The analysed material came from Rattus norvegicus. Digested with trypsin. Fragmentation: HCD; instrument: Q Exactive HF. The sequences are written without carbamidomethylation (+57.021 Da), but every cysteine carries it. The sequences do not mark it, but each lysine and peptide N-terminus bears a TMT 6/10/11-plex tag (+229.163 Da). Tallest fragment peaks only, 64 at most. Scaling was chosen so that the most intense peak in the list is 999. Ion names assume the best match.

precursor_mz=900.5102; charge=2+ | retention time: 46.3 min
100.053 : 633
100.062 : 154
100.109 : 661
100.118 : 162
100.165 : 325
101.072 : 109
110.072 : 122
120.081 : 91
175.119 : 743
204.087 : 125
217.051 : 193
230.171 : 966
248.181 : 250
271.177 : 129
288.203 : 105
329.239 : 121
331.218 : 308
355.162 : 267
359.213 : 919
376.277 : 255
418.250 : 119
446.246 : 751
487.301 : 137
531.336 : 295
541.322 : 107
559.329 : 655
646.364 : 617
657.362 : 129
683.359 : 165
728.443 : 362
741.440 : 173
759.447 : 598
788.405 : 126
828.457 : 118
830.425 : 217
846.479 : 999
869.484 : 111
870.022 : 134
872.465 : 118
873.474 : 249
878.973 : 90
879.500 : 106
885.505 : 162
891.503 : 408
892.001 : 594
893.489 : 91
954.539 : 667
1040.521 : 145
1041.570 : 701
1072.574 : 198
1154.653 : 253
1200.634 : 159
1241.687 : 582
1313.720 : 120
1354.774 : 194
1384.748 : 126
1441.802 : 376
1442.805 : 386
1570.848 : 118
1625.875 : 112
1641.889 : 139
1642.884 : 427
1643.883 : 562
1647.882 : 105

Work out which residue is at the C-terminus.
R = arginine.

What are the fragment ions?
y1 +R = 175.119; y2 +L = 288.203; y4 +AQ = 487.301; y6 +QL = 728.443; y8 +PE = 954.539; y9 +S = 1041.570; y10 +L = 1154.653; y11 +S = 1241.687; y12 +I = 1354.774; y13 +S = 1441.802; b1 +E = 359.213; b2 +S = 446.246; b3 +I = 559.329; b4 +S = 646.364; b5 +L = 759.447; b6 +S = 846.479; b8 +PE = 1072.574; b9 +Q = 1200.634; b10 +L = 1313.720; b11 +A = 1384.748; y2-NH3 = 271.177; b3-H2O = 541.322; b5-H2O = 741.440; a1 = 331.218; a2 = 418.250; a3 = 531.336; p-H2O++ = 891.503; p-NH3++ = 892.001; int PEQ = 355.162; Q immonium = 101.072; whole tag = 230.171; y13 iso1 = 1442.805

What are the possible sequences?
ESISLSPEQLAQLR
Confidence: 99%